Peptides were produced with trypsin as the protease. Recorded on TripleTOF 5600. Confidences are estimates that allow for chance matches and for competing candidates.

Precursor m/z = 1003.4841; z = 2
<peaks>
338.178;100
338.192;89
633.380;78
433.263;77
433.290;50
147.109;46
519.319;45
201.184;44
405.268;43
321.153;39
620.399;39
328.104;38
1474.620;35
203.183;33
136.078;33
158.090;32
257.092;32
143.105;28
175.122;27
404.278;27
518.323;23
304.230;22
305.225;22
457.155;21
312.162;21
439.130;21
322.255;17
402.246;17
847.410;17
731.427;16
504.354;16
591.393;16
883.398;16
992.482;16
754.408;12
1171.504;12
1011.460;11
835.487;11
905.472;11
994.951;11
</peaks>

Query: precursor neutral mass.
From (m/z − 1.00728) × 2 we get 2004.954 Da.

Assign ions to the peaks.
Y immonium = 136.078 | y1-17 = 158.090 | y1 = 175.122 | y2-17 = 321.153 | y2 = 338.178 | b1 = 433.263 | a2 = 504.354 | y7 = 883.398 | prec-17^2 = 994.951 | y8 = 1011.460 | y9 = 1171.504 | y12 = 1474.620

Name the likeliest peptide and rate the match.
[+304.2054]-QVSSEC[+57.0215]QGEMLDYR
Est. probability: 99%

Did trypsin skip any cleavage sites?
Missed cleavages: none.

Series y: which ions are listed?
y1, y2, y7, y8, y9 and y12.